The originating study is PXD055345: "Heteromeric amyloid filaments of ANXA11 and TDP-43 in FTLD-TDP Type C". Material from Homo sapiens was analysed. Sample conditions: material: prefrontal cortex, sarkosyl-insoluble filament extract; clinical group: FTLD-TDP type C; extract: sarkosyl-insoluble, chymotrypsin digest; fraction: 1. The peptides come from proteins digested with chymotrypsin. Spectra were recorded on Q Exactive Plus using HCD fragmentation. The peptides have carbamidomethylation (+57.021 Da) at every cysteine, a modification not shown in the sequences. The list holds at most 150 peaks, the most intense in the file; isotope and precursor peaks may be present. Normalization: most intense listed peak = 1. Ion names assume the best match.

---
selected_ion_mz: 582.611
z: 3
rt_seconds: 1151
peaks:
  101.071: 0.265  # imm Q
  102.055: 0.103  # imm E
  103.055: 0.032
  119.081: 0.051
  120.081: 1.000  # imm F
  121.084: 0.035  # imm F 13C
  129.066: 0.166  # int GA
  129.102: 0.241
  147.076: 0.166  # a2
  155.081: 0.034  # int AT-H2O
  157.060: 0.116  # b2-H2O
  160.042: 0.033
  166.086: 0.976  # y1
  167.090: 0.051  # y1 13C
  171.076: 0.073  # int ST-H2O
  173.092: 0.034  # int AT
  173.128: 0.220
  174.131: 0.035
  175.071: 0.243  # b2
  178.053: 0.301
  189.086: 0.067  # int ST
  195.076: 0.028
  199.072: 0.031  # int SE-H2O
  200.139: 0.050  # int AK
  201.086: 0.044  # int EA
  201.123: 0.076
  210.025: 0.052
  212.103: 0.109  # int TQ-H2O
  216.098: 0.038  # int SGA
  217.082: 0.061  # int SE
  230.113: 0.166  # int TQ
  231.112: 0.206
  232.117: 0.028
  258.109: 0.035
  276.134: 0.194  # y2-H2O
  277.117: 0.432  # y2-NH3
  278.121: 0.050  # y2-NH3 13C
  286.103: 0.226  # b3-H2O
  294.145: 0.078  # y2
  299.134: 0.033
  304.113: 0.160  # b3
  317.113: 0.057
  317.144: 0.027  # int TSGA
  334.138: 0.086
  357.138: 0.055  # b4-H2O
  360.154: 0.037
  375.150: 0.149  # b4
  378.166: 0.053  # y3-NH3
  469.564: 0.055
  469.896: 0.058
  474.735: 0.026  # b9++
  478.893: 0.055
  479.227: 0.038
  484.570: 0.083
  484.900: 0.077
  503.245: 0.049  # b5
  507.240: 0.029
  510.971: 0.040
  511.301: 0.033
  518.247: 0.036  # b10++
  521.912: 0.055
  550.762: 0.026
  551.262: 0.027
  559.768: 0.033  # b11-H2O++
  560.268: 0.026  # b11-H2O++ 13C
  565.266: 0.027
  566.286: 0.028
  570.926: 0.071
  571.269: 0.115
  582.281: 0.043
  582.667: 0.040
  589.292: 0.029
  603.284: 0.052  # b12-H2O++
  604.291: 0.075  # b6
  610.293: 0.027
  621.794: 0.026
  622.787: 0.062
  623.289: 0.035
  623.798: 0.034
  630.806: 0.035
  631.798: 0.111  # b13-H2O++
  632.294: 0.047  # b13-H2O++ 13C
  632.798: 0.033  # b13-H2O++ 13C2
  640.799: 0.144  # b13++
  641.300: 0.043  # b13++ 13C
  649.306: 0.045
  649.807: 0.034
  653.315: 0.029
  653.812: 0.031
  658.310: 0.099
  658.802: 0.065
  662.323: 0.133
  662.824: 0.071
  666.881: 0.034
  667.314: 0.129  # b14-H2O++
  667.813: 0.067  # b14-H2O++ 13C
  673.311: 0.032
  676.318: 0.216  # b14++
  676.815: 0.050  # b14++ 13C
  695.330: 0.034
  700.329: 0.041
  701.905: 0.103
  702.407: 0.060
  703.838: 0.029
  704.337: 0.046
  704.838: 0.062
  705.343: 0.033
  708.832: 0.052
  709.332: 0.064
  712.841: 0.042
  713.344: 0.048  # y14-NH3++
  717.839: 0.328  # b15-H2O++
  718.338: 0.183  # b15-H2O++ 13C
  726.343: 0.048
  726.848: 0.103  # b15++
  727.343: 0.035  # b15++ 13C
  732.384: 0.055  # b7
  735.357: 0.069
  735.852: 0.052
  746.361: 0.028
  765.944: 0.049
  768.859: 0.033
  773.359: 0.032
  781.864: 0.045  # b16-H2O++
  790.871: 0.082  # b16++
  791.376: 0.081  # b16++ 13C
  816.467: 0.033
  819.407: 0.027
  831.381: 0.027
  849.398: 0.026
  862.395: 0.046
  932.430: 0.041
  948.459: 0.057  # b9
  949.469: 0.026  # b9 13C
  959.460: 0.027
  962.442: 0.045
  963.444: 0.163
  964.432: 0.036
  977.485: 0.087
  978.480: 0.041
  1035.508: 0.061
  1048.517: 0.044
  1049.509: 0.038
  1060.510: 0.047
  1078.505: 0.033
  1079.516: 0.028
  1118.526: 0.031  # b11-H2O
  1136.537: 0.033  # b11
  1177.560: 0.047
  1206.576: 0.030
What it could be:
  SSEAKTKSESTSGATQF (99%)
Modifications: none; Backbone bonds with an ion: 13 of 16; Species: Homo sapiens; Precursor neutral mass: 1744.811 Da